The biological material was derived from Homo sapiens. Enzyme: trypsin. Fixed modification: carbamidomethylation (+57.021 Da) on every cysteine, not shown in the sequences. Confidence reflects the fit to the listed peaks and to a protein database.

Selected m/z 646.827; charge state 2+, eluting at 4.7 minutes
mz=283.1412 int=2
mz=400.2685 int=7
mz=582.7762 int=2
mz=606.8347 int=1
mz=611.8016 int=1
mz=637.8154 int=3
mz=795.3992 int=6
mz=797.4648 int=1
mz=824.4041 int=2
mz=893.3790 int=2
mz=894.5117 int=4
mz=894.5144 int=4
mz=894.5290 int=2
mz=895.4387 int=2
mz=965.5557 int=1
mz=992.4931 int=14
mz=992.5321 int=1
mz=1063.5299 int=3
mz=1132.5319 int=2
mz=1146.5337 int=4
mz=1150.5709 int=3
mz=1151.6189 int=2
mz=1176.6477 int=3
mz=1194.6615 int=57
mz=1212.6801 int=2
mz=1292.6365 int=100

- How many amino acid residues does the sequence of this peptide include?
  A total of 12 residues.

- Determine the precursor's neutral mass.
  1291.639 Da = 2 × (m/z − 1.00728).

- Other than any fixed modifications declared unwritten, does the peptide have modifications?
  Yes. Mods: phosphorylation on S9.

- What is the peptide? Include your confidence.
  AASAPAKES(+79.97)PRK
Confidence: 99%

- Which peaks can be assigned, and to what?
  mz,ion
400.2685,y3
824.4041,y6
895.4387,y7
992.4931,y8
1063.5299,y9
1150.5709,y10
893.3790,b9
1146.5337,b11
797.4648,y7-H3PO4
894.5144,y8-H3PO4
965.5557,y9-H3PO4
283.1412,b4-H2O
795.3992,b9-H3PO4
637.8154,precursor-H2O(2+)
1292.6365,precursor

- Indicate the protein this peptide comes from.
  Treacle protein (TCOF1, Q13428), residues 373 to 384.

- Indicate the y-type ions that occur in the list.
  y3, y6, y7, y8, y9 and y10.

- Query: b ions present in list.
  b9 and b11.

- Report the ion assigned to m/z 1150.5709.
  At m/z 1150.5709 the ion is y10, which denotes the last 10 residues (SAPAKESPRK), charge 1+.